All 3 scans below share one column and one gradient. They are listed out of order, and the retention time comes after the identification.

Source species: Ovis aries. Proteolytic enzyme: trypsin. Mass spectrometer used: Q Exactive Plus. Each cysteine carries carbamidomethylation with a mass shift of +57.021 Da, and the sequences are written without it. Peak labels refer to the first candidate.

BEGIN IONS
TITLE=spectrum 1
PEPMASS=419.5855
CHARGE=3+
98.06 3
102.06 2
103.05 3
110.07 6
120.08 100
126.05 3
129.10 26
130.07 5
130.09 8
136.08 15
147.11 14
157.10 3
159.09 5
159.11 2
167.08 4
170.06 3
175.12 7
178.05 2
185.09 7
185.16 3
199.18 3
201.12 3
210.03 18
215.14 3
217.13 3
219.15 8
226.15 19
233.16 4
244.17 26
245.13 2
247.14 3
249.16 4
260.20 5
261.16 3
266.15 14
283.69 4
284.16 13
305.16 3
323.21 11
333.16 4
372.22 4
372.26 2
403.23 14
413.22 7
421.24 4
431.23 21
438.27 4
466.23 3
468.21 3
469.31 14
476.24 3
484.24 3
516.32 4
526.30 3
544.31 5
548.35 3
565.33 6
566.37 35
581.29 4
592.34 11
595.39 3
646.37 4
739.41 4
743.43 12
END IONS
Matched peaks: {"120.08": "F immonium", "129.10": "y1-H2O", "130.09": "y1-NH3", "147.11": "y1", "157.10": "a2", "167.08": "b2-H2O", "185.09": "b2", "217.13": "FP-CO internal", "219.15": "VF-CO internal", "226.15": "y2-H2O", "233.16": "FI-CO internal", "244.17": "y2", "245.13": "FP internal", "247.14": "VF internal", "261.16": "FI internal", "266.15": "b3-H2O", "283.69": "y5^2", "284.16": "b3", "323.21": "PPK internal", "372.26": "y3", "403.23": "a4", "413.22": "b4-H2O", "431.23": "b4", "469.31": "y4", "516.32": "a5", "526.30": "b5-H2O", "544.31": "b5", "566.37": "y5"}
Top hit: PSVFIFPPKPK
Match probability: 99%
Alternatives: none
Elution time: 43.0 minutes

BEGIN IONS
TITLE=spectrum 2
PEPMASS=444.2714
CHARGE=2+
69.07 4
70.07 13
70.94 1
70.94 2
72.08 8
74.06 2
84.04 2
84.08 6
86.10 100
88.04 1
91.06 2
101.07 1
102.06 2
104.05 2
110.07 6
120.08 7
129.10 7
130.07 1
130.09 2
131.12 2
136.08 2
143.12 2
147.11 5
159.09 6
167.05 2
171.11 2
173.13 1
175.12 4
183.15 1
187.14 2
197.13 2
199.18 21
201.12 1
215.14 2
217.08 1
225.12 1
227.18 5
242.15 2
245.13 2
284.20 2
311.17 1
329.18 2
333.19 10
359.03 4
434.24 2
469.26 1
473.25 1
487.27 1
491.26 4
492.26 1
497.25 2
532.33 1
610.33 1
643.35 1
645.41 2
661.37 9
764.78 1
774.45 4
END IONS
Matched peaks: {"74.06": "T immonium", "84.08": "K-NH3 immonium", "86.10": "L/I immonium", "129.10": "y1-H2O", "130.09": "y1-NH3", "143.12": "LG-CO internal", "147.11": "y1", "159.09": "W immonium", "171.11": "LG internal", "199.18": "a2", "227.18": "b2", "284.20": "b3", "329.18": "GLGT internal", "333.19": "y2", "434.24": "y3", "473.25": "y4-H2O", "491.26": "y4", "643.35": "y6-H2O", "661.37": "y6", "774.45": "y7"}
Top hit: ILGLGTWK
Match probability: 98%
Alternatives: none
Elution time: 52.5 minutes

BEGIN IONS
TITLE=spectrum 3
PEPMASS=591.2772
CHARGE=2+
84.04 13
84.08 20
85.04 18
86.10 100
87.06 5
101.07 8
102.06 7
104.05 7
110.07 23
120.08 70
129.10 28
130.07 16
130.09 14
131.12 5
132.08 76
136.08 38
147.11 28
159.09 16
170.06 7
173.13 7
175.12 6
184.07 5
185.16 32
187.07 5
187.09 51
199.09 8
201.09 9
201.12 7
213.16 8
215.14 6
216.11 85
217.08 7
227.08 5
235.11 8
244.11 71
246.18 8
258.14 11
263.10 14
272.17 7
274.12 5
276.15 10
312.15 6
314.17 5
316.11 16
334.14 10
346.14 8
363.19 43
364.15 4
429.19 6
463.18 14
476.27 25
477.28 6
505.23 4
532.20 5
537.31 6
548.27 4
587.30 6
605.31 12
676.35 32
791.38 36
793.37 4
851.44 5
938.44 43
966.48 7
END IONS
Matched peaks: {"84.04": "E-H2O immonium", "84.08": "K-NH3 immonium", "86.10": "L/I immonium", "102.06": "E immonium", "120.08": "F immonium", "129.10": "y1-H2O", "130.09": "y1-NH3", "147.11": "y1", "159.09": "W immonium", "173.13": "LS-CO internal", "187.07": "DA internal", "201.09": "AE internal", "201.12": "LS internal", "216.11": "a2", "217.08": "SE internal", "235.11": "FD-CO internal", "244.11": "b2", "258.14": "y2-H2O", "263.10": "FD internal", "276.15": "y2", "314.17": "AEL internal", "316.11": "DAE internal", "334.14": "FDA internal", "363.19": "y3", "429.19": "DAEL internal", "463.18": "FDAE internal", "476.27": "y4", "587.30": "y5-H2O", "605.31": "y5", "676.35": "y6", "791.38": "y7", "938.44": "y8"}
Top hit: GWFDAELSEK
Match probability: 99%
Alternatives: none
Elution time: 54.5 minutes